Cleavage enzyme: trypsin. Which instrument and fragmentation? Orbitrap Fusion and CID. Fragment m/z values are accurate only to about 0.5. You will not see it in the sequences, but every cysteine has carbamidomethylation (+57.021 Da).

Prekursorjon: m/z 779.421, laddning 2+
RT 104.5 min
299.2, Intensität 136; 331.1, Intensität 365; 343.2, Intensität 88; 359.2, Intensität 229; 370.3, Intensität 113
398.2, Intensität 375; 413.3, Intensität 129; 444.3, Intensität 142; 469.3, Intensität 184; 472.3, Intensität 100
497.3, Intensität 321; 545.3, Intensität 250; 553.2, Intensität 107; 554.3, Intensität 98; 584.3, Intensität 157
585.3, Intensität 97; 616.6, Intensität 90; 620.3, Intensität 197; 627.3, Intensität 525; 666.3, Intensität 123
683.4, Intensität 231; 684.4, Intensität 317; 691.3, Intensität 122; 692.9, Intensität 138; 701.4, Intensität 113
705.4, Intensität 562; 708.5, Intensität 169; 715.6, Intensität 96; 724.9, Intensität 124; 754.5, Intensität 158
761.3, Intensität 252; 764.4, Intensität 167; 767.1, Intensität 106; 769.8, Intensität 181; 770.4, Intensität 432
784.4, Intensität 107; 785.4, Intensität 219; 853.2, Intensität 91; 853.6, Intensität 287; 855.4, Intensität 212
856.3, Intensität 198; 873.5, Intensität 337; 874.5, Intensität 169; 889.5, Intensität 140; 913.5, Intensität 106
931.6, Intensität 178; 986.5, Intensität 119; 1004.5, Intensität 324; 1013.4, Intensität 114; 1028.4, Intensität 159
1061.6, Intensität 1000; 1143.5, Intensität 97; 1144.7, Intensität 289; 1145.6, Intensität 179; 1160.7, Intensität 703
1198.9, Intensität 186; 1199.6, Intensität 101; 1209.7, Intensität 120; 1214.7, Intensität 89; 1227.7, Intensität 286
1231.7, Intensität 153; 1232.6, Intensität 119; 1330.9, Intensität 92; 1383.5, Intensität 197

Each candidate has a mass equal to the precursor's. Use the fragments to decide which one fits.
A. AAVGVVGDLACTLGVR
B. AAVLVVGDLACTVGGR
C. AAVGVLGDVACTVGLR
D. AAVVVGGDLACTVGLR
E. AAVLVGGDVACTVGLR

It is A, AAVGVVGDLACTLGVR.

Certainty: 0.99
Annotated peaks: 299.2: b4 | 331.1: y3 | 370.3: a5 | 398.2: b5 | 444.3: y4 | 469.3: a6 | 497.3: b6 | 545.3: y5 | 705.4: y6 | 708.5: y14(2+) | 764.4: b9-H2O | 770.4: parent-H2O(2+) | 853.6: b10 | 889.5: y8 | 1004.5: y9 | 1013.4: b11 | 1061.6: y10 | 1160.7: y11 | 1209.7: b13-H2O | 1227.7: b13